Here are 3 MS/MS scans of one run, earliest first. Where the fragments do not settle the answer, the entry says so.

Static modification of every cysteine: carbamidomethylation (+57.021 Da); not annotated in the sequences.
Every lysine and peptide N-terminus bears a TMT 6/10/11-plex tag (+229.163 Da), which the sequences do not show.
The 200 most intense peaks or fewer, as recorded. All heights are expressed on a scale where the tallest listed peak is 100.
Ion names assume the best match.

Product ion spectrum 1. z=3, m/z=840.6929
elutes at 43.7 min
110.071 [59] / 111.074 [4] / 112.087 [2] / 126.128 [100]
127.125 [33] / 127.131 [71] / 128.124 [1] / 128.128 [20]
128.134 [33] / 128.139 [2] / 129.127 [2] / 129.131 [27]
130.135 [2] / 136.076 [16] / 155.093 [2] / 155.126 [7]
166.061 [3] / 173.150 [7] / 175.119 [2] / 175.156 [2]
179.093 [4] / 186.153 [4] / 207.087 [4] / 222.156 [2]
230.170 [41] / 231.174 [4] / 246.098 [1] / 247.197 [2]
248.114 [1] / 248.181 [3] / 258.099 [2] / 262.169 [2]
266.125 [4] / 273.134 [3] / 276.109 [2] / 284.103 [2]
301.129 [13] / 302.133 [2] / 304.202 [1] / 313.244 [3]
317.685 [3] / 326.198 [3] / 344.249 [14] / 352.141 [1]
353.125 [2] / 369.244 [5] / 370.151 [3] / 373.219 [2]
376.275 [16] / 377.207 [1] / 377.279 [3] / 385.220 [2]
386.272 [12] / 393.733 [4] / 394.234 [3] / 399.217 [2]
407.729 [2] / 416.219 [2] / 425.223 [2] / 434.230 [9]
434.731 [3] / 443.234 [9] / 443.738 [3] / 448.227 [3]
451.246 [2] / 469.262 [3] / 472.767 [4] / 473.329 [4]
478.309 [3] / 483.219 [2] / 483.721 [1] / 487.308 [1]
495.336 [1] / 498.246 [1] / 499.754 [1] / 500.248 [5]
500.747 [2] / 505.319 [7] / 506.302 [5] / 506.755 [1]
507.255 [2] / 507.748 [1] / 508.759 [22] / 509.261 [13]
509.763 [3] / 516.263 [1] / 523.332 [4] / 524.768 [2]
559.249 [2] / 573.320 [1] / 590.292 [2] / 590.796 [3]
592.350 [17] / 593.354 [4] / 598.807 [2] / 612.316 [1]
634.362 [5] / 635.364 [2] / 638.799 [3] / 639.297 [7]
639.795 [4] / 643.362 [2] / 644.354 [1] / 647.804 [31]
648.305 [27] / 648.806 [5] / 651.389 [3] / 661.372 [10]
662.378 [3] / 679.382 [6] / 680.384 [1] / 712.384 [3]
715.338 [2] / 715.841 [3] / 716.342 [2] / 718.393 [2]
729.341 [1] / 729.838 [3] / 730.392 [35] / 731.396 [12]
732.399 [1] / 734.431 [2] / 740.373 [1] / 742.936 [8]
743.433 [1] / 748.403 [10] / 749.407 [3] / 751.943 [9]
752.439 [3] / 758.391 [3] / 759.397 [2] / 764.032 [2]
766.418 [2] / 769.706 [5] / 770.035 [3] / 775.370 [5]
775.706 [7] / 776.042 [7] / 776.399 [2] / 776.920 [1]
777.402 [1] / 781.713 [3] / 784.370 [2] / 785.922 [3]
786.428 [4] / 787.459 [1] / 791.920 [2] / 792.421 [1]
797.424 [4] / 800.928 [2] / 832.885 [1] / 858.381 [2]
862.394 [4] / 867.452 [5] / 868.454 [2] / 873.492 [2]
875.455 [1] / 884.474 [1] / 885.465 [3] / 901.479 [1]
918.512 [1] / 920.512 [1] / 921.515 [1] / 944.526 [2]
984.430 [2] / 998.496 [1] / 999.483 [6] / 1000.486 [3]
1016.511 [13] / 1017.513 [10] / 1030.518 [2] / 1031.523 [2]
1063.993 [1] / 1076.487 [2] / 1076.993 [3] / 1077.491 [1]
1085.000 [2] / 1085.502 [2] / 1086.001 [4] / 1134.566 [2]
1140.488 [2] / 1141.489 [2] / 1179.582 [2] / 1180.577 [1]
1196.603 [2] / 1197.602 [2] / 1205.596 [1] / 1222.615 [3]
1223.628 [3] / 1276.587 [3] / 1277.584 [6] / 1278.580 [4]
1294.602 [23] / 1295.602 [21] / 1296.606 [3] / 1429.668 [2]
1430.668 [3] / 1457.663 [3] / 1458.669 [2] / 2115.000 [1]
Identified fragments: 376.275 -> y1 +K, 505.319 -> y2 +E, 592.350 -> y3 +S, 679.382 -> y4 +S, 386.272 -> b1 +R, 523.332 -> b2 +H, 262.169 -> b2^2+, 651.389 -> b3 +Q, 326.198 -> b3^2+, 407.729 -> b4^2+ +Y, 901.479 -> b5 +S, 451.246 -> b5^2+, 1016.511 -> b6 +D, 508.759 -> b6^2+, 1179.582 -> b7 +Y, 590.292 -> b7^2+, 1294.602 -> b8 +D, 647.804 -> b8^2+, 487.308 -> y2-H2O, 661.372 -> y4-H2O, 748.403 -> y5-H3PO4, 885.465 -> y6-H3PO4, 443.234 -> y6-H3PO4^2+, 483.219 -> y6-H2O^2+, 506.302 -> b2-NH3, 634.362 -> b3-NH3, 317.685 -> b3-NH3^2+, 797.424 -> b4-NH3, 399.217 -> b4-NH3^2+, 998.496 -> b6-H2O, 999.483 -> b6-NH3, 499.754 -> b6-H2O^2+, 500.248 -> b6-NH3^2+, 1276.587 -> b8-H2O, 1277.584 -> b8-NH3, 638.799 -> b8-H2O^2+, 639.297 -> b8-NH3^2+, 495.336 -> a2, 873.492 -> a5, 266.125 -> internal HQ, 110.071 -> imm. H, 112.087 -> imm. R-NH3, 136.076 -> imm. Y, 230.170 -> whole tag, 126.128 -> reporter, 127.125 -> reporter, 127.131 -> reporter, 128.124 -> reporter, 128.128 -> reporter, 128.134 -> reporter, 128.139 -> reporter, 129.127 -> reporter, 129.131 -> reporter, 130.135 -> reporter, 111.074 -> imm. H M+1, 231.174 -> whole tag M+1, 377.279 -> y1 M+1, 443.738 -> y6-H3PO4^2+ M+1, 483.721 -> y6-H2O^2+ M+1, 500.747 -> b6-NH3^2+ M+1, 509.261 -> b6^2+ M+1, 509.763 -> b6^2+ M+2, 590.796 -> b7^2+ M+1, 593.354 -> y3 M+1, 635.364 -> b3-NH3 M+1, 639.795 -> b8-NH3^2+ M+1, 648.305 -> b8^2+ M+1, 648.806 -> b8^2+ M+2, 662.378 -> y4-H2O M+1, 680.384 -> y4 M+1, 749.407 -> y5-H3PO4 M+1, 1000.486 -> b6-NH3 M+1, 1017.513 -> b6 M+1, 1180.577 -> b7 M+1, 1278.580 -> b8-NH3 M+1, 1295.602 -> b8 M+1, 1296.606 -> b8 M+2
Interpretation: RHQYSDYDY[Phospho]HS[Phospho]SSEK (medium, 75%) / RHQYSDYDY[Phospho]HSS[Phospho]SEK (very low, 25%)
Source protein: Tight junction protein 2 (TJP2, Q9UDY2)
Neutral mass: 2519.057 Da

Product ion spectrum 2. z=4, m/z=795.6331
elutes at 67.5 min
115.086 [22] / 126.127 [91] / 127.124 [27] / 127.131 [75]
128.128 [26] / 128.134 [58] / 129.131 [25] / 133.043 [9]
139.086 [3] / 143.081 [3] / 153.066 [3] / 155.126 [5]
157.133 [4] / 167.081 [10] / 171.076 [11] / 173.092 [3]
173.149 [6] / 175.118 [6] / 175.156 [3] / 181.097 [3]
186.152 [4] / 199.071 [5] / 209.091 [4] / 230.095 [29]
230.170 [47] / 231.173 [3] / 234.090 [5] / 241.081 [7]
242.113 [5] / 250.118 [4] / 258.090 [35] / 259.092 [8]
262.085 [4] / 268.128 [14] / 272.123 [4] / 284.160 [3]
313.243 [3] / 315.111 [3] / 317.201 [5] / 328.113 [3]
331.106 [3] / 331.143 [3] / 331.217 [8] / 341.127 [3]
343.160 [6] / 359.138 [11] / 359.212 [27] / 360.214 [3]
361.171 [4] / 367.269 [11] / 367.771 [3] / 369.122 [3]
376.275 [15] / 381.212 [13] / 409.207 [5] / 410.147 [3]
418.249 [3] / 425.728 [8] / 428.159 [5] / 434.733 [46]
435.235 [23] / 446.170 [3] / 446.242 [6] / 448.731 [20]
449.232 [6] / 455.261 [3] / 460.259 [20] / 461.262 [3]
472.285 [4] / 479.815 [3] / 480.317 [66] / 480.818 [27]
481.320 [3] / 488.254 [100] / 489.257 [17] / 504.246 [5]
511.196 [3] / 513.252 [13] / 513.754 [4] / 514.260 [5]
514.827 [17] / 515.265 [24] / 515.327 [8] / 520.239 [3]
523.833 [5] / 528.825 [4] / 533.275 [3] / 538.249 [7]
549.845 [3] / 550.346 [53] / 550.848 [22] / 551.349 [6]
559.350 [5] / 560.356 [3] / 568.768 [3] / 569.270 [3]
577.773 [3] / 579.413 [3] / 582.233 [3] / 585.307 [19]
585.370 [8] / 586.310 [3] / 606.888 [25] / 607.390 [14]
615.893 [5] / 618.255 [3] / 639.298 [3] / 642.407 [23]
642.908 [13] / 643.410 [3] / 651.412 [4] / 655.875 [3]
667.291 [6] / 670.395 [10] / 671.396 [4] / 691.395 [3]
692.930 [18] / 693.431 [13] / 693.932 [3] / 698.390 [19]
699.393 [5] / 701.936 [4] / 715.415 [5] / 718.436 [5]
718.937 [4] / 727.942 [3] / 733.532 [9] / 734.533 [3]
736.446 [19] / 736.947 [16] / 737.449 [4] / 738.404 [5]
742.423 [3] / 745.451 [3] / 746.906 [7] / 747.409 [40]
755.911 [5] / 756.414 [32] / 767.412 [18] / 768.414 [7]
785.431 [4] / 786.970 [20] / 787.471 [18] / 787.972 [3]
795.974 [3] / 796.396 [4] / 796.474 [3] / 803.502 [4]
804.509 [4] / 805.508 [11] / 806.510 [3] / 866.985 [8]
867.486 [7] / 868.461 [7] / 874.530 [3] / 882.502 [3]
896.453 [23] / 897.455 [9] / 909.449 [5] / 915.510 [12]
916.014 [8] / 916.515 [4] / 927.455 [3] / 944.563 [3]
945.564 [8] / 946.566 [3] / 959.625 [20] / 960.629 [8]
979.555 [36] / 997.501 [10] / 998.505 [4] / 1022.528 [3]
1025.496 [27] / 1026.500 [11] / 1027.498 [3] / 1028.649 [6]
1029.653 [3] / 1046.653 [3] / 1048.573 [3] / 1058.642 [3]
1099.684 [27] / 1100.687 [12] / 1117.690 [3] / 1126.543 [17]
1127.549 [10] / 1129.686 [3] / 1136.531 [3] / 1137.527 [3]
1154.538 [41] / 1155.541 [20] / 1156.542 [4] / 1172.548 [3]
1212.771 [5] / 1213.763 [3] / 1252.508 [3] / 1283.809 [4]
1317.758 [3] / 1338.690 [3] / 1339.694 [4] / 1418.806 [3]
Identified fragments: 376.275 -> y1 +K, 733.532 -> y2 +K, 367.269 -> y2^2+, 959.625 -> y4 +PE, 480.317 -> y4^2+, 655.875 -> y7^2+ +IAS[Phospho], 691.395 -> y8^2+ +A, 785.431 -> y10^2+ +ST, 359.212 -> b1 +E, 488.254 -> b2 +E, 585.307 -> b3 +P, 698.390 -> b4 +L, 1252.508 -> b8, 1028.649 -> y5-H3PO4, 514.827 -> y5-H3PO4^2+, 1099.684 -> y6-H3PO4, 550.346 -> y6-H3PO4^2+, 1212.771 -> y7-H3PO4, 606.888 -> y7-H3PO4^2+, 1283.809 -> y8-H3PO4, 642.407 -> y8-H3PO4^2+, 692.930 -> y9-H3PO4^2+, 736.446 -> y10-H3PO4^2+, 786.970 -> y11-H3PO4^2+, 866.985 -> y12-H3PO4^2+, 915.510 -> y13-H3PO4^2+, 767.412 -> b5-H3PO4, 896.453 -> b6-H3PO4, 1025.496 -> b7-H3PO4, 1154.538 -> b8-H3PO4, 331.217 -> a1, 460.259 -> a2, 670.395 -> a4, 173.092 -> internal TA, 230.095 -> internal PC-CO, 234.090 -> internal CT-CO, 241.081 -> internal EE-H2O, 258.090 -> internal PC, 259.092 -> internal EE, 262.085 -> internal CT, 341.127 -> internal PCT-H2O, 359.138 -> internal PCT, 361.171 -> internal TSTA, 446.170 -> internal PCTS, 618.255 -> internal PCTSTA, 133.043 -> imm. C(cam), 230.170 -> whole tag, 126.127 -> reporter, 127.124 -> reporter, 127.131 -> reporter, 128.128 -> reporter, 128.134 -> reporter, 129.131 -> reporter, 231.173 -> whole tag M+1, 360.214 -> b1 M+1, 367.771 -> y2^2+ M+1, 461.262 -> a2 M+1, 480.818 -> y4^2+ M+1, 481.320 -> y4^2+ M+2, 489.257 -> b2 M+1, 515.327 -> y5-H3PO4^2+ M+1, 550.848 -> y6-H3PO4^2+ M+1, 551.349 -> y6-H3PO4^2+ M+2, 586.310 -> b3 M+1, 607.390 -> y7-H3PO4^2+ M+1, 642.908 -> y8-H3PO4^2+ M+1, 643.410 -> y8-H3PO4^2+ M+2, 671.396 -> a4 M+1, 693.431 -> y9-H3PO4^2+ M+1, 693.932 -> y9-H3PO4^2+ M+2, 699.393 -> b4 M+1, 734.533 -> y2 M+1, 736.947 -> y10-H3PO4^2+ M+1, 737.449 -> y10-H3PO4^2+ M+2, 768.414 -> b5-H3PO4 M+1, 787.471 -> y11-H3PO4^2+ M+1, 787.972 -> y11-H3PO4^2+ M+2, 867.486 -> y12-H3PO4^2+ M+1, 897.455 -> b6-H3PO4 M+1, 916.014 -> y13-H3PO4^2+ M+1, 916.515 -> y13-H3PO4^2+ M+2, 960.629 -> y4 M+1, 1026.500 -> b7-H3PO4 M+1, 1027.498 -> b7-H3PO4 M+2, 1029.653 -> y5-H3PO4 M+1, 1100.687 -> y6-H3PO4 M+1, 1155.541 -> b8-H3PO4 M+1, 1156.542 -> b8-H3PO4 M+2
Interpretation: EEPLS[Phospho]EEEPCTSTAIAS[Phospho]PEKK (high, 99%)
Mass error: +1.0 ppm
Source protein: Nucleolar protein 58 (NOP58, Q9Y2X3)
Neutral mass: 3178.503 Da
Residues the ladder does not order: S5-E8, P9-T11, S12-T13, I15-S17, P18-E19

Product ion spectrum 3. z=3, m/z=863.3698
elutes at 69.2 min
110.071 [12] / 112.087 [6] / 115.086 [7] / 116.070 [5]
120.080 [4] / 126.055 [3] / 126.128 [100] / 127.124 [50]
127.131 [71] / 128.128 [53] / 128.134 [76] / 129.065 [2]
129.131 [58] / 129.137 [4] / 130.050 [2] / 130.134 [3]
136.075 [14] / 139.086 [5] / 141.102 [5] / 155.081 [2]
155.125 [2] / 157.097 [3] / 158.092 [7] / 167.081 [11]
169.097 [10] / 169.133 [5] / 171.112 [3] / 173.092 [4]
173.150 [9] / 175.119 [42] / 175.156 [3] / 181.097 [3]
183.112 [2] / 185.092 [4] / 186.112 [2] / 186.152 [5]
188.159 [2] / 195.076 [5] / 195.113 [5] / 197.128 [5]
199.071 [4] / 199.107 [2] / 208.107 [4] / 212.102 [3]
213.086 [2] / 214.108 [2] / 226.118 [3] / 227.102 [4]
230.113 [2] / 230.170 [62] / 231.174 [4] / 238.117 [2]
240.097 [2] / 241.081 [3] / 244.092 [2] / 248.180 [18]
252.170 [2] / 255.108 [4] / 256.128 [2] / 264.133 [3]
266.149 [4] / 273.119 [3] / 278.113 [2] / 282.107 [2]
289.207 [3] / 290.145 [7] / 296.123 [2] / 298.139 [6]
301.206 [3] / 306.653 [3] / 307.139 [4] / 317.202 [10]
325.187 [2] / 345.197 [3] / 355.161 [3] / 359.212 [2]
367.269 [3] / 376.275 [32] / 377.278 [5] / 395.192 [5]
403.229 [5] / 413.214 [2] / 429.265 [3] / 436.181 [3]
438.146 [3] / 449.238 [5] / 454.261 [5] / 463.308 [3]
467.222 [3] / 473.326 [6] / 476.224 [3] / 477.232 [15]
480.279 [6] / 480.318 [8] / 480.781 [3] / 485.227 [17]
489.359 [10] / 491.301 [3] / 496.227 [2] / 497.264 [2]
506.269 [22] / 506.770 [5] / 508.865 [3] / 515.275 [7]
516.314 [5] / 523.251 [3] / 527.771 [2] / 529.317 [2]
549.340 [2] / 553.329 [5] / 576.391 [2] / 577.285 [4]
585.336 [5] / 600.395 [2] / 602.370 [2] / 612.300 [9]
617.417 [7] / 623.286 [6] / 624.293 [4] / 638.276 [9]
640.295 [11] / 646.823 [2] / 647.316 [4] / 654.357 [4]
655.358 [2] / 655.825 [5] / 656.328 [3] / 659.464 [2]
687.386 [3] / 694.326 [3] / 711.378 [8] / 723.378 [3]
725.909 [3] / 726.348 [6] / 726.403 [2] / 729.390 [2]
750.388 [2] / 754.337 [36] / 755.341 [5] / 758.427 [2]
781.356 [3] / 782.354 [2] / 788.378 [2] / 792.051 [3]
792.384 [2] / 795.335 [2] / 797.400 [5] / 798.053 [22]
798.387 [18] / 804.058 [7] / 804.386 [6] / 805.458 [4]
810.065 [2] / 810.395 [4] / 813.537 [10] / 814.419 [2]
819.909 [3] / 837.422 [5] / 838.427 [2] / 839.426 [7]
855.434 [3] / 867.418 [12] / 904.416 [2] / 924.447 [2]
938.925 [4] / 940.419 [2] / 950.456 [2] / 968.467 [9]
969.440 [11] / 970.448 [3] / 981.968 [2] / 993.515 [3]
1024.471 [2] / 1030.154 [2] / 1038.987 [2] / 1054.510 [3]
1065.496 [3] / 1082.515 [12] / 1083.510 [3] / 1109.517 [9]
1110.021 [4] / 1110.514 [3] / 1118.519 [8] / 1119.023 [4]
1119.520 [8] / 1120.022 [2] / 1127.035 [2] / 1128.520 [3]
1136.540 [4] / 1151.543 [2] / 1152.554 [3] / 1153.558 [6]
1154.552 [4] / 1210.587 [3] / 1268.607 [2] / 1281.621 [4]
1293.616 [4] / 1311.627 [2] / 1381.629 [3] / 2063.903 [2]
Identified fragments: 175.119 -> y1 +R, 290.145 -> y2 +D, 403.229 -> y3 +L, 516.314 -> y4 +L, 317.202 -> b1 +S, 477.232 -> b2 +C, 640.295 -> b3 +Y, 754.337 -> b4 +N, 867.418 -> b5 +L, 968.467 -> b6 +T, 1082.515 -> b7 +N, 1381.629 -> b10 +PSD, 158.092 -> y1-NH3, 273.119 -> y2-NH3, 585.336 -> y5-H3PO4, 1109.517 -> y10-H3PO4, 950.456 -> b6-H2O, 904.416 -> b15-H3PO4^2+, 289.207 -> a1, 449.238 -> a2, 612.300 -> a3, 839.426 -> a5, 1054.510 -> a7, 438.146 -> internal CYN, 112.087 -> imm. R-NH3, 136.075 -> imm. Y, 230.170 -> whole tag, 126.128 -> reporter, 127.124 -> reporter, 127.131 -> reporter, 128.128 -> reporter, 128.134 -> reporter, 129.131 -> reporter, 129.137 -> reporter, 130.134 -> reporter, 231.174 -> whole tag M+1, 755.341 -> b4 M+1, 1083.510 -> b7 M+1, 1110.514 -> y10-H3PO4 M+1
Interpretation: SCYNLTNPSDSGRGS[Phospho]S[Phospho]LLDR (low, 50%) / SCYNLTNPS[Phospho]DSGRGSS[Phospho]LLDR (very low, 20%) / SCYNLTNPSDS[Phospho]GRGSS[Phospho]LLDR (very low, 15%) / SCYNLTNPS[Phospho]DS[Phospho]GRGSSLLDR (very low, 5%)
Source protein: Tetratricopeptide repeat protein 7B (TTC7B, Q86TV6)
Neutral mass: 2587.088 Da

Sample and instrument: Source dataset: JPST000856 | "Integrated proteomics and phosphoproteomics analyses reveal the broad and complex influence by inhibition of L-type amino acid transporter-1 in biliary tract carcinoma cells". The sample analysed here came from Homo sapiens. Conditions of this sample: strain: HuCCT1; material: biliary tract cancer cells; extract: IMAC phosphopeptide enrichment. Proteins were subjected to digestion with trypsin. Source instrument: Q Exactive.